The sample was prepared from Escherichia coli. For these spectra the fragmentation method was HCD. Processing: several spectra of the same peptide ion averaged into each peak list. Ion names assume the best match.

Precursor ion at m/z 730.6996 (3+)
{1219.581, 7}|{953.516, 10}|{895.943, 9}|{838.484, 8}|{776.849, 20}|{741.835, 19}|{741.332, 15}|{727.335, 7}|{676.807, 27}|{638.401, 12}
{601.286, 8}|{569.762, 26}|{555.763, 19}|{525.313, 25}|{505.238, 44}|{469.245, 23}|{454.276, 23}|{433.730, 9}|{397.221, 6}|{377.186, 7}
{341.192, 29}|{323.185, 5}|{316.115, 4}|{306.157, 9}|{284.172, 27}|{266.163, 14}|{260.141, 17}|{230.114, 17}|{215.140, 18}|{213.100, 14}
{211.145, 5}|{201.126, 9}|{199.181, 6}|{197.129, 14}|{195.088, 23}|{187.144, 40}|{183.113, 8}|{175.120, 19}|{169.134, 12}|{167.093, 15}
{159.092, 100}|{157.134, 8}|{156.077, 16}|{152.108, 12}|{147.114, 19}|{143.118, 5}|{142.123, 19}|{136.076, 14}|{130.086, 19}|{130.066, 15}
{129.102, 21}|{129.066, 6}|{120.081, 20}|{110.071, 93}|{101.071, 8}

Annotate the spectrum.
147.114 is y1, 284.172 is y2, 341.192 is y3, 454.276 is y4, 525.313 is y5, 638.401 is y6, 838.484 is y8, 953.516 is y9, 1219.581 is y11, 215.140 is b2, 129.102 is y1-H2O, 130.086 is y1-NH3, 266.163 is y2-H2O, 323.185 is y3-H2O, 601.286 is y11-H2O^2, 197.129 is b2-H2O, 187.144 is a2, 167.093 is int(GH-CO), 195.088 is int(GH), 230.114 is int(TQ), 316.115 is int(DEA), 101.071 is immonium Q, 110.071 is immonium H, 159.092 is immonium W

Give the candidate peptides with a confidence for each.
LTWTQLLDEVDEALALGHK plus a potassium ion in place of a proton (+37.956 Da), site not determined
Probability correct: 0.99

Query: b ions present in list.
b2.